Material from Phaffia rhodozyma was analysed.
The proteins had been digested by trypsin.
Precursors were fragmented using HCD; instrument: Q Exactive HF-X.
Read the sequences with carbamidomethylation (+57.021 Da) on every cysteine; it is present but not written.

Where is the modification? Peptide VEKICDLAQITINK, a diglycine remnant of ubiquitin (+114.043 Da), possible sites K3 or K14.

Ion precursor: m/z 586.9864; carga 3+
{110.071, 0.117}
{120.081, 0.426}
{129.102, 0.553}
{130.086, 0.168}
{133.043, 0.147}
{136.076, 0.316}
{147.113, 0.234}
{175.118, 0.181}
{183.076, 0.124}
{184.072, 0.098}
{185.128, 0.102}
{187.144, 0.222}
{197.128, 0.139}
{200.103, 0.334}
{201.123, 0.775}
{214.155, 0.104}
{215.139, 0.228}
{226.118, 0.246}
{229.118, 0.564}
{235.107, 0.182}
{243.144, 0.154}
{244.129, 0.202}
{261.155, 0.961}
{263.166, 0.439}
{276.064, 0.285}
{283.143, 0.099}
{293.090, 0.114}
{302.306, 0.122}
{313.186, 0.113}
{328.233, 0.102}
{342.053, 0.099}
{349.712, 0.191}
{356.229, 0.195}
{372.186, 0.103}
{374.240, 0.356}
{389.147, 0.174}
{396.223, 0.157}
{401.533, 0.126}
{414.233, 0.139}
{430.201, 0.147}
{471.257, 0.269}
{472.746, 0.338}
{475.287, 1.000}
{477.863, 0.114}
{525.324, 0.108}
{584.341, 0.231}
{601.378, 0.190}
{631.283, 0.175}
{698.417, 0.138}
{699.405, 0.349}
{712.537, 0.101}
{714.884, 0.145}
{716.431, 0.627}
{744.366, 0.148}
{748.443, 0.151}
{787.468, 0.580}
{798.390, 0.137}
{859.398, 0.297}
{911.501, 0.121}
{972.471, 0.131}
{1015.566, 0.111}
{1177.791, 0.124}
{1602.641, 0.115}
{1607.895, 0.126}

Judged by y4 at 475.287, y6 at 716.431 and y7 at 787.468, the fit is to K3 and not to K14. The modified residue is K3: VEK[+114.0429]ICDLAQITINK.

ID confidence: 0.99
Ions assigned:
129.102	y1-H2O
130.086	y1-NH3
133.043	immonium C(cam)
147.113	y1
185.128	internal LA
187.144	internal IT-CO
197.128	internal IT-H2O
200.103	internal AQ
201.123	a2
215.139	internal IT
229.118	b2
243.144	y2-H2O
244.129	y2-NH3
261.155	y2
276.064	internal CD
313.186	internal LAQ
349.712	y6-H2O(2+)
356.229	y3-H2O
372.186	internal EK[+114.0429]
374.240	y3
389.147	internal ICD
414.233	internal AQIT
430.201	b6(2+)
471.257	b3
475.287	y4
584.341	b4
631.283	internal K[+114.0429]ICD
698.417	y6-H2O
699.405	y6-NH3
716.431	y6
744.366	b5
787.468	y7
859.398	b6
972.471	b7
1015.566	y9